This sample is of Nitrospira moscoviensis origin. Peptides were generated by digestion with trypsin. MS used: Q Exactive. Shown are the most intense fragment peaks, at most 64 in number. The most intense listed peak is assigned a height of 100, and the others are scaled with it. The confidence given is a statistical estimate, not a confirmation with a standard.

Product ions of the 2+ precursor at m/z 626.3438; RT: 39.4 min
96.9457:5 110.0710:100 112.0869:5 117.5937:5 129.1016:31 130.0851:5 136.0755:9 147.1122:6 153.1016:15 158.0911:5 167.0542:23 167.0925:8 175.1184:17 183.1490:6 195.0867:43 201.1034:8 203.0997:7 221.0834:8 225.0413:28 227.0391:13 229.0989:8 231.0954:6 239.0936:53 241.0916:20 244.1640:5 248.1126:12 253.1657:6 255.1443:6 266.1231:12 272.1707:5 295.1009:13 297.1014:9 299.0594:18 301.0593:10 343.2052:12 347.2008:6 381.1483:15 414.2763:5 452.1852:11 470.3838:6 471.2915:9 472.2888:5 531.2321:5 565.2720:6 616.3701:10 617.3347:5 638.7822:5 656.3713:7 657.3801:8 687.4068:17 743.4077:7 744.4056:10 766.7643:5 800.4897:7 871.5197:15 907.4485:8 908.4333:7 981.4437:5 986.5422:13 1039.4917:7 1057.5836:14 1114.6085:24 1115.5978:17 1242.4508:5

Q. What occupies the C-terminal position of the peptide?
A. R = arginine.

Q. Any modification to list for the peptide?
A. No, there is none to report.

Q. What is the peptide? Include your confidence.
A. {"HGADAIAGVITAR": "secure, 99%"}

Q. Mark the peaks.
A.
| m/z | ion |
|---|---|
| 110.07 | imm H |
| 112.09 | imm R-17 |
| 158.09 | y1-17 |
| 167.09 | a2 |
| 175.12 | y1 |
| 195.09 | b2 |
| 248.11 | b3-18 |
| 266.12 | b3 |
| 347.20 | y3 |
| 381.15 | b4 |
| 452.19 | b5 |
| 565.27 | b6 |
| 616.37 | y6 |
| 617.33 | prec-18^2 |
| 687.41 | y7 |
| 800.49 | y8 |
| 871.52 | y9 |
| 986.54 | y10 |
| 1057.58 | y11 |
| 1114.61 | y12 |

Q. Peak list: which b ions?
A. b2, b3, b4, b5 and b6.

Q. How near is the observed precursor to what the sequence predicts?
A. That is an error of -0.1 ppm, since the calculated m/z is 626.3438.

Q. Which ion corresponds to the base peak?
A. The ion imm H gives the peak at m/z 110.0710; it corresponds to the immonium ion of histidine.